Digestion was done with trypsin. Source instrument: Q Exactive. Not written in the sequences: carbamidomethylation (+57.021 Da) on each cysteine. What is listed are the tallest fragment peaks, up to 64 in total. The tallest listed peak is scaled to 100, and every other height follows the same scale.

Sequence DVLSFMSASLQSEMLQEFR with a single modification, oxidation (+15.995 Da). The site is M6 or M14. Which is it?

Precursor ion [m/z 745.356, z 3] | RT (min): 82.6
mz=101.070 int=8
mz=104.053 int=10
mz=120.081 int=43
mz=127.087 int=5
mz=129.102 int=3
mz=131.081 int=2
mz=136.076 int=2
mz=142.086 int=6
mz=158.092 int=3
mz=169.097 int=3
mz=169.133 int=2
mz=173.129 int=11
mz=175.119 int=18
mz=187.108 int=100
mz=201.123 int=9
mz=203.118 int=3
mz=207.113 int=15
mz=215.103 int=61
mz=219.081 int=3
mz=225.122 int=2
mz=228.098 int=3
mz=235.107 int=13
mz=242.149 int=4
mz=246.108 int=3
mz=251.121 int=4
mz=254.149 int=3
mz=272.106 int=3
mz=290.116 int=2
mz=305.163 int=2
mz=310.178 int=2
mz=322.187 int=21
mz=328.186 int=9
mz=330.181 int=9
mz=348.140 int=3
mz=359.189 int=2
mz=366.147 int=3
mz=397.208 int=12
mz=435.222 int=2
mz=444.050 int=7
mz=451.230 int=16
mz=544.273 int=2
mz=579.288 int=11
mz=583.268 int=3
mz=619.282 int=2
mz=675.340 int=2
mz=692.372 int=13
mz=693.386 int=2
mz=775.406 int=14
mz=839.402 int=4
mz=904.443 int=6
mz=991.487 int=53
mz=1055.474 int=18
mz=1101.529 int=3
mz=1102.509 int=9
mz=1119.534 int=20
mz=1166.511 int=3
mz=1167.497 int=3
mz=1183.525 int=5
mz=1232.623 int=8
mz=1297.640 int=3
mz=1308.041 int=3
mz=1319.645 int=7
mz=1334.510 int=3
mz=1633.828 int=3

y6 at 839.402 and y8 at 1055.474 can be explained by M14 but not by M6. Assigned site M14: DVLSFMSASLQSEM(ox)LQEFR.

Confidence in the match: 0.99
Explained peaks: 101.070 (Imm-Q), 104.053 (Imm-M), 120.081 (Imm-F), 158.092 (y1-17), 173.129 (int(LS-28)), 175.119 (y1), 187.108 (a2), 201.123 (int(LS)), 207.113 (int(SF-28)), 215.103 (b2), 219.081 (int(MS)), 228.098 (int(SAS-18)), 235.107 (int(SF)), 242.149 (int(LQ)), 246.108 (int(SAS)), 272.106 (int(MSA-18)), 290.116 (int(MSA)), 305.163 (y2-17), 310.178 (b3-18), 322.187 (y2), 328.186 (b3), 348.140 (int(SFM-18)), 359.189 (int(SASL)), 366.147 (int(SFM)), 397.208 (b4-18), 451.230 (y3), 544.273 (b5-18), 579.288 (y4), 583.268 (y9-18^2), 675.340 (y5-17), 692.372 (y5), 775.406 (y6-64), 839.402 (y6), 991.487 (y8-64), 1055.474 (y8), 1119.534 (y9-64), 1166.511 (y9-17), 1232.623 (y10-64)